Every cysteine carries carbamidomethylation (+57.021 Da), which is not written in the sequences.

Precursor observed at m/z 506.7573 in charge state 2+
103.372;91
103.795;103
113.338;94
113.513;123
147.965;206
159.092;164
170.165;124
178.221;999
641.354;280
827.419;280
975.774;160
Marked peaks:
- W immonium, 159.092
- y4, 641.354
- y5, 827.419
Possible identities:
* NAWK(+114.04)HSR (90%)
Mods: a diglycine remnant of ubiquitin on K4
Chemical formula: C43H65N17O12
Monoisotopic mass: 1011.4999 Da
Error: +0.2 ppm
Bond coverage: 2 of 6
Protein's organism: Homo sapiens
Order not fixed by the main ion series: N1-A2, K4-R7

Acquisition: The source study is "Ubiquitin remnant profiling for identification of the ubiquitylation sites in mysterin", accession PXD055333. The sample was taken from Homo sapiens. Sample details: strain: HEK293T; material: cells; genotype: mysterin RING finger mutant (H4014N) overexpression; extract: K-ε-GG ubiquitin remnant peptide enrichment. Peptides were generated by digestion with trypsin. Setup: Orbitrap Fusion Lumos, HCD.